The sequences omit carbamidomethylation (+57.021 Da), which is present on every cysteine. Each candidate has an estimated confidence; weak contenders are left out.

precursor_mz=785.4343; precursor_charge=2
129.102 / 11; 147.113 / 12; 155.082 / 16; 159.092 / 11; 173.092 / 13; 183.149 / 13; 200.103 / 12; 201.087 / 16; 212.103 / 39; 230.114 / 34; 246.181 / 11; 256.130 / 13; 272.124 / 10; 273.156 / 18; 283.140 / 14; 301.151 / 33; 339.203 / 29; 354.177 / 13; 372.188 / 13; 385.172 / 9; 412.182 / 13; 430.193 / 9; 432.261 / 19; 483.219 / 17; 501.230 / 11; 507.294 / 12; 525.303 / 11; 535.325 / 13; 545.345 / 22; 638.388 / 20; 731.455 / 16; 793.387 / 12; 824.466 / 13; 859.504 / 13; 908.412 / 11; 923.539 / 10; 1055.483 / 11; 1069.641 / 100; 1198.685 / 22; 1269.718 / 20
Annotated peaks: 147.113 is y1 +K, 246.181 is y2 +V, 432.261 is y3 +W, 545.345 is y4 +L, 859.504 is y7 +QSV, 1069.641 is y9 +PL, 535.325 is y9^2, 1198.685 is y10 +E, 1269.718 is y11 +A, 173.092 is b2 +AT, 230.114 is b3 +G, 301.151 is b4 +A, 372.188 is b5 +A, 501.230 is b6 +E, 129.102 is y1-H2O, 155.082 is b2-H2O, 212.103 is b3-H2O, 283.140 is b4-H2O, 354.177 is b5-H2O, 483.219 is b6-H2O, 273.156 is a4, 200.103 is internal-GAA, 201.087 is internal-AE, 272.124 is internal-AAE, 339.203 is internal-PLQ, 525.303 is internal-PLQSV, 638.388 is internal-PLQSVL, 159.092 is imm(W)
Putative peptide: ATGAAEPLQSVLWVK
Assignment confidence: 99%
Competing matches: none in contention
PTMs: none | Chemical formula: C72H116N18O21 | Error: -1.4 ppm | Matched intensity: 80% | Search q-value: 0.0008 | Protein's organism: Homo sapiens | Order taken from the database: A1-T2, P7-L8, Q9-V11

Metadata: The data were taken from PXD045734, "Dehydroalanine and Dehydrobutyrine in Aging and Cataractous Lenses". Biological source: Homo sapiens. Sample details: material: lens fiber cells; extract: urea-insoluble fraction. Protease: trypsin. Precursors were fragmented using HCD; instrument: Q Exactive.